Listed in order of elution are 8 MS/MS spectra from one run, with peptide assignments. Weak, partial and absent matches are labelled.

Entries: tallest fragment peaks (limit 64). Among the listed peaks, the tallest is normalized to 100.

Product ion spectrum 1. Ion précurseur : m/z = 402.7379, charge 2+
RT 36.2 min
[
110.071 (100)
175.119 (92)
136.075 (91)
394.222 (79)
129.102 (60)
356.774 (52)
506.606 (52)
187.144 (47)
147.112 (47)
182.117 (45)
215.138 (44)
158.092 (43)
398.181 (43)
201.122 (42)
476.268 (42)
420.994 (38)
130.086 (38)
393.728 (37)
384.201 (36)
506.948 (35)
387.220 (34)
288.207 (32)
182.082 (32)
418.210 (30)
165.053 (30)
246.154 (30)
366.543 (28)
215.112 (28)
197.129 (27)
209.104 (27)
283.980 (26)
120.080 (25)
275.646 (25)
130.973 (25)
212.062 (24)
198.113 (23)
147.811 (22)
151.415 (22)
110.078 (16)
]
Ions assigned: -
Candidate: no reliable match
Precursor neutral mass: 803.461 Da

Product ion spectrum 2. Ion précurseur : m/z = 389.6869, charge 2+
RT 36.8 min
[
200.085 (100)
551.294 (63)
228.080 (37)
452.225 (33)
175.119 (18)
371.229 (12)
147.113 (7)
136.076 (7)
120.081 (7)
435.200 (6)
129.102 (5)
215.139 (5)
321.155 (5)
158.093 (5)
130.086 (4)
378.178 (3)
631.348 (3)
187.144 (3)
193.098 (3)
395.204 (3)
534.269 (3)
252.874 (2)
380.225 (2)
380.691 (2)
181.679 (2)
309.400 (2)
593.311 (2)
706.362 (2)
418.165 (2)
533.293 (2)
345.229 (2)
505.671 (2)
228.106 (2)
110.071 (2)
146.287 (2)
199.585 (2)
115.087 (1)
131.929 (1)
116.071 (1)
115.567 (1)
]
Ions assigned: -
Candidate: no confident match
Precursor neutral mass: 777.359 Da

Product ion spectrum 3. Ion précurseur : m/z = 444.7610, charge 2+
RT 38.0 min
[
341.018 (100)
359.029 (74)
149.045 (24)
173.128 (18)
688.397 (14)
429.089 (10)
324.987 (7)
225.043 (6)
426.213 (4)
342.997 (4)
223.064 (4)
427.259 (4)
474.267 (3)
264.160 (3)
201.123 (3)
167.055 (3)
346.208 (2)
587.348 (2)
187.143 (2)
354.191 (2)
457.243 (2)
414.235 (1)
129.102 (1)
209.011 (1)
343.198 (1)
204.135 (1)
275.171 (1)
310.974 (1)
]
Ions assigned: 129.102 y(1)-H2O | 173.128 a(2) | 201.123 b(2) | 204.135 y(2) | 275.171 y(3) | 346.208 y(4) | 457.243 y(5)-NH3 | 474.267 y(5) | 587.348 y(6) | 688.397 y(7)
Candidate: TVTIQAAGK - high
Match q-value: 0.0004; Precursor neutral mass: 887.507 Da

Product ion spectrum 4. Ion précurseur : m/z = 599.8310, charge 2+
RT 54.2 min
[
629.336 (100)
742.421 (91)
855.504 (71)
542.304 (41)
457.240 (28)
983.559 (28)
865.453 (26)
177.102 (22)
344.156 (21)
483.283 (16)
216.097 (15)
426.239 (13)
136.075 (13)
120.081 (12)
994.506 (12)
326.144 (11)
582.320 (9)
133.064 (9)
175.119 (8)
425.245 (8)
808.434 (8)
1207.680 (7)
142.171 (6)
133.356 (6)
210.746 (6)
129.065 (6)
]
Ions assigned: 175.119 y(1) | 216.097 b(2) | 326.144 b(3)-H2O | 344.156 b(3) | 457.240 b(4) | 483.283 y(9)-H2O²⁺ | 542.304 y(5) | 629.336 y(6) | 742.421 y(7) | 855.504 y(8) | 983.559 y(9)
Candidate: NTQLISPVGNR - high
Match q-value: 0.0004; Precursor neutral mass: 1197.647 Da

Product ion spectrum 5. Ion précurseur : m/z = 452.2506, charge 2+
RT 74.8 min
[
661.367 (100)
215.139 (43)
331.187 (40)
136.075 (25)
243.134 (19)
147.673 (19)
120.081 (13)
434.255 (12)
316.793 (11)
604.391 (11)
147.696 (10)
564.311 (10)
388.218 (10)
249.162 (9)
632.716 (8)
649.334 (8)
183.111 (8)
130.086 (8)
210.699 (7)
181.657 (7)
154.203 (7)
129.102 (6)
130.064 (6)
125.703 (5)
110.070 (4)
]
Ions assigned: -
Candidate: unassigned
Precursor neutral mass: 902.487 Da

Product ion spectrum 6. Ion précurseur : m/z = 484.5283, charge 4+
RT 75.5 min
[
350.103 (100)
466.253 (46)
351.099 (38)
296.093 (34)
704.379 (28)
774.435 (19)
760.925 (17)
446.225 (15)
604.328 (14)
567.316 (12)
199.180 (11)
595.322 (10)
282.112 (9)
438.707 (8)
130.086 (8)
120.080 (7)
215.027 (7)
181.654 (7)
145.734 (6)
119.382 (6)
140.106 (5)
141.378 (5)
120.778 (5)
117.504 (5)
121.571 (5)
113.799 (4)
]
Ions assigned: 130.086 y(1)-NH3 | 199.180 a(2) | 446.225 y(4) | 595.322 y(11)-H2O²⁺ | 604.328 y(11)²⁺ | 704.379 y(13)²⁺ | 760.925 y(14)²⁺
Candidate: LISTLSIPRPDAPKPSDK - low
Precursor neutral mass: 1934.084 Da

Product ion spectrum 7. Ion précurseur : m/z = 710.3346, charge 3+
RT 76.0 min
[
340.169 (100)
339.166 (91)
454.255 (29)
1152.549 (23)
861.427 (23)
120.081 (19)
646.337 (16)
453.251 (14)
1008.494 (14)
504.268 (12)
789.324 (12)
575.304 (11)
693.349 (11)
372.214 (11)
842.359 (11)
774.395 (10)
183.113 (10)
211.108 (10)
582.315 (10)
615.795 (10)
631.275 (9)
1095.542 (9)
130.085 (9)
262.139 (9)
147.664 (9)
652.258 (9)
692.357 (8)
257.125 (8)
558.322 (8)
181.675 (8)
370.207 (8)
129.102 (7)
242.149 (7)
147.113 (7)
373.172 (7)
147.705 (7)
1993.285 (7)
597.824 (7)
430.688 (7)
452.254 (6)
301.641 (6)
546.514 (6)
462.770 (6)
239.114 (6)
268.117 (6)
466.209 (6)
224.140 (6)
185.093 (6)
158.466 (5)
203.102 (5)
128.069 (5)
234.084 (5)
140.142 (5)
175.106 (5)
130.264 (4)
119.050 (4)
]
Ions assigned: 120.081 imm(F) | 129.102 y(1)-H2O | 130.085 y(1)-NH3 | 147.113 y(1) | 175.106 a(2) | 185.093 b(2)-H2O | 203.102 b(2) | 262.139 y(2) | 373.172 y(3)-H2O | 504.268 y(4) | 575.304 y(5) | 646.337 y(6) | 774.395 y(7) | 789.324 b(8)-H2O | 861.427 y(8) | 1008.494 y(9) | 1095.542 y(10) | 1152.549 y(11)
Candidate: TTESETGTAVGSFSQAALEDK - high
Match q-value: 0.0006; Precursor neutral mass: 2127.982 Da

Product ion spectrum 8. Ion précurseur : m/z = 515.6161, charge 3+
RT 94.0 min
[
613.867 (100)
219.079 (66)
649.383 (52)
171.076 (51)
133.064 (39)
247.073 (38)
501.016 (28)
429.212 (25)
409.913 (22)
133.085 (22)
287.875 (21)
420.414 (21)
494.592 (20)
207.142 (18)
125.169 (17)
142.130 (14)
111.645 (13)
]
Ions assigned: -
Candidate: unknown
Precursor neutral mass: 1543.826 Da

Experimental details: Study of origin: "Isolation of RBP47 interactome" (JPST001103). The sample under study is from Arabidopsis thaliana. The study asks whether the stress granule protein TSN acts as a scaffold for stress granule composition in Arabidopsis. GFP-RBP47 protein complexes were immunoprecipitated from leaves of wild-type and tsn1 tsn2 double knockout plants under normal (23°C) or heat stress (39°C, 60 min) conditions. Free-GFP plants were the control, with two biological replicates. Experimental condition: material: leaf; extract: anti-GFP immunoprecipitate, on-bead tryptic digest. Proteins were digested with trypsin. Spectra from LTQ Orbitrap.